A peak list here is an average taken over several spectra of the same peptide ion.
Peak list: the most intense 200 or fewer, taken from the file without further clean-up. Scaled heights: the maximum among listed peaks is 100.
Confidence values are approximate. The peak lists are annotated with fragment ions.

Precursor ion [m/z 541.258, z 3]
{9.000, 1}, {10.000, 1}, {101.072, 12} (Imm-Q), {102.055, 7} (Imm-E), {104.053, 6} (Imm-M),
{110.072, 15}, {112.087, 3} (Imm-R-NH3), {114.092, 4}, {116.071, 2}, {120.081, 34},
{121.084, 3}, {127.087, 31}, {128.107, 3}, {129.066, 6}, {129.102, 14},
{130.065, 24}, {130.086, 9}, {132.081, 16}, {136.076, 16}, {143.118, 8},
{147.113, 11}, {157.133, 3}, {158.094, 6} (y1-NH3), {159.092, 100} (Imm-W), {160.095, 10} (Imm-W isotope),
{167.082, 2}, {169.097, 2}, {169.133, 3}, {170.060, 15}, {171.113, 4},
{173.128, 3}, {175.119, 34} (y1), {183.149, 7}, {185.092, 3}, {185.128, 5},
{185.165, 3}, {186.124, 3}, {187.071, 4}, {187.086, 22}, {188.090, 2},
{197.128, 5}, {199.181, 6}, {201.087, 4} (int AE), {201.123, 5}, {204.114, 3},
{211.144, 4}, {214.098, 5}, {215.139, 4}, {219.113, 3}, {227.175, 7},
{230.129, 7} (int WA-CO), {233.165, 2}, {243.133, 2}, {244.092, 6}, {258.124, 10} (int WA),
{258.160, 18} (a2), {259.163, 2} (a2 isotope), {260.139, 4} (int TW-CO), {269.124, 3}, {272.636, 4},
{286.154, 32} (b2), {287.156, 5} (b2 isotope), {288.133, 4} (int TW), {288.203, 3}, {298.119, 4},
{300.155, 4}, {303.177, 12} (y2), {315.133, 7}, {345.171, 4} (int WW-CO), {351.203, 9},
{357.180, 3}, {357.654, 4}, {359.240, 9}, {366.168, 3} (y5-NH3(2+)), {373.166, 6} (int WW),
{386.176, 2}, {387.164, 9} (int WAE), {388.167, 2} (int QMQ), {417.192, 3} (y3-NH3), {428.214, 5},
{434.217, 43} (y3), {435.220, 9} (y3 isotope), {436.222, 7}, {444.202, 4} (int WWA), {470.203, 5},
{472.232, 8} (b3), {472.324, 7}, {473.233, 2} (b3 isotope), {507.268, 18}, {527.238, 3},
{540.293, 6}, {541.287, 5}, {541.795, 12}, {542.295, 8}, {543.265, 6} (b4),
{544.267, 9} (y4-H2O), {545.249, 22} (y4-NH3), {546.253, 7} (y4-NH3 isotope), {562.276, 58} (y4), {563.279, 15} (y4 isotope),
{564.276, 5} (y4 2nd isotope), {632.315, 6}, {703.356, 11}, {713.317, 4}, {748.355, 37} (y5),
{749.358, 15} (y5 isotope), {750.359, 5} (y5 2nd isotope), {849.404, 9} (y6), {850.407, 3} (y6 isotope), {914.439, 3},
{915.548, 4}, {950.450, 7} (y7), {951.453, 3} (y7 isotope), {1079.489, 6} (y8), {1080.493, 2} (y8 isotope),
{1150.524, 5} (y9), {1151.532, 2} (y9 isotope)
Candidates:
- VWWAETTWQMQR, high, 98%
Calculated monoisotopic mass: 1620.7507 Da
Share of listed intensity explained: 55%
Residues the ladder does not order: V1-W2

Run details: Origin (species): Escherichia coli. MS/MS fragmentation: HCD.